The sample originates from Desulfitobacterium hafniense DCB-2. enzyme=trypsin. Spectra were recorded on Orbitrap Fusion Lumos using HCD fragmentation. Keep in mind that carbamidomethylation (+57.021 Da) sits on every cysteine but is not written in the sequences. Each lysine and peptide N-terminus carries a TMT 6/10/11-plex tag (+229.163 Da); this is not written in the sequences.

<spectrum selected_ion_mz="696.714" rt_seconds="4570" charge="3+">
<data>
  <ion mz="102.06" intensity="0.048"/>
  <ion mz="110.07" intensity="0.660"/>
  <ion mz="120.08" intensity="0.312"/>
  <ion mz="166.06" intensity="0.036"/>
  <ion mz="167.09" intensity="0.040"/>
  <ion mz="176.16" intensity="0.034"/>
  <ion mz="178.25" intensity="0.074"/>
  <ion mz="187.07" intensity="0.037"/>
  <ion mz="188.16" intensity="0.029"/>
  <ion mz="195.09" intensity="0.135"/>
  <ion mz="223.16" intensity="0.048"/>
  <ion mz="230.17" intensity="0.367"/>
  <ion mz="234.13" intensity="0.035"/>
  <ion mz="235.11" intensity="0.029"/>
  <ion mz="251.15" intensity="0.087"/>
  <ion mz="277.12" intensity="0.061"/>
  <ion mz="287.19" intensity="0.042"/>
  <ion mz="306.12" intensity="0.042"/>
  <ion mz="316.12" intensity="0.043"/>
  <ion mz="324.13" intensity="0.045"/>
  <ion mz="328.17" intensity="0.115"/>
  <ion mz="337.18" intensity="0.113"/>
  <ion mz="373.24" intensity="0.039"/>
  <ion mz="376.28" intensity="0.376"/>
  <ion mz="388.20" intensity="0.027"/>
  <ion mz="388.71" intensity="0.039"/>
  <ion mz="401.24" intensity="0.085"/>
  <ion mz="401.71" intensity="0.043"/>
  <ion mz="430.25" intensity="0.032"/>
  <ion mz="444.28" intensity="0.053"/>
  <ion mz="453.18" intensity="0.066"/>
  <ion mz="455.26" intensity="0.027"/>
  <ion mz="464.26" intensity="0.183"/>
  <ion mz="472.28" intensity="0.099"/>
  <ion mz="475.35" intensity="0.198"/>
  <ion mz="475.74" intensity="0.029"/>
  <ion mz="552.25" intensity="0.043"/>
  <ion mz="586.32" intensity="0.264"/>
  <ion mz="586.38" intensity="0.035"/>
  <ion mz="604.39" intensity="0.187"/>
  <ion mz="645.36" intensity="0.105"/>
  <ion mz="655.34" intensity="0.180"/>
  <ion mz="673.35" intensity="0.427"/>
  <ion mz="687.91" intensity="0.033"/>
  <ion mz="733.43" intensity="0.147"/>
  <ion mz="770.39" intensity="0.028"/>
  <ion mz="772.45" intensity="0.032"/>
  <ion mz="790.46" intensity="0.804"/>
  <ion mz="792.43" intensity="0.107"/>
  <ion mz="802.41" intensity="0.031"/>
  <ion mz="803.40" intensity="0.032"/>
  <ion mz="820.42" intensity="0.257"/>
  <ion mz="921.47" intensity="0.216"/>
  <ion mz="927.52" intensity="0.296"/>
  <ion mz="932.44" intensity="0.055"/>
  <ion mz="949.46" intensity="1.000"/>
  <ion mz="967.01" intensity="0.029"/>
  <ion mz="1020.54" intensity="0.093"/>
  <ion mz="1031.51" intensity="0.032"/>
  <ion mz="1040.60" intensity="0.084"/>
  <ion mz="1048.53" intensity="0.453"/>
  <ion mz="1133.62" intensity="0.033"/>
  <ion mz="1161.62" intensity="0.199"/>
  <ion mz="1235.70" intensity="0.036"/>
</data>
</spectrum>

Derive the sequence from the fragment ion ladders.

The neutral mass is 2087.120 Da for the 3+ precursor at m/z 696.714.

We read the y series from the C-terminus, starting from water plus a proton (19.018):
y1 376.28: +357.26 = K(+229.16)
y2 475.35: +99.07 = V
y3 604.39: +129.04 = E
y4 733.43: +129.04 = E
y5 790.46: +57.03 = G
y6 927.52: +137.06 = H
y7 1040.60: +113.08 = L/I
Spacing between the final y ion and MH+: 1047.53 = a stretch that the mass alone does not identify

Take a proton (1.007) as the start and read the b series from the N-terminus:
b1 287.19: +286.18 = G with the terminal +229.16
b2 401.24: +114.05 = N
b3 472.28: +71.04 = A
b4 586.32: +114.04 = N
b5 673.35: +87.03 = S
b6 820.42: +147.07 = F
b7 949.46: +129.04 = E
b8 1048.53: +99.07 = V
b9 1161.62: +113.09 = L/I

For the matched peptide, GNANSFEVLHGEEVK, the calculated mass is 2087.105 Da. Note that the steps do not separate L from I.

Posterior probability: 99%
What each peak is:
* 376.28 = y1 +K
* 475.35 = y2 +V
* 604.39 = y3 +E
* 733.43 = y4 +E
* 790.46 = y5 +G
* 927.52 = y6 +H
* 464.26 = y6^2+
* 1040.60 = y7 +L
* 287.19 = b1 +G
* 401.24 = b2 +N
* 472.28 = b3 +A
* 586.32 = b4 +N
* 673.35 = b5 +S
* 820.42 = b6 +F
* 949.46 = b7 +E
* 1048.53 = b8 +V
* 1161.62 = b9 +L
* 586.38 = y3-H2O
* 772.45 = y5-H2O
* 455.26 = y6-H2O^2+
* 655.34 = b5-H2O
* 802.41 = b6-H2O
* 803.40 = b6-NH3
* 932.44 = b7-NH3
* 1031.51 = b8-NH3
* 373.24 = a2
* 444.28 = a3
* 645.36 = a5
* 792.43 = a6
* 921.47 = a7
* 1020.54 = a8
* 1133.62 = a9
* 167.09 = internal HG-CO
* 187.07 = internal GE
* 195.09 = internal HG
* 223.16 = internal LH-CO
* 235.11 = internal SF
* 251.15 = internal LH
* 277.12 = internal FE
* 306.12 = internal HGE-H2O
* 316.12 = internal GEE
* 324.13 = internal HGE
* 453.18 = internal HGEE
* 102.06 = Imm-E
* 110.07 = Imm-H
* 120.08 = Imm-F
* 230.17 = whole tag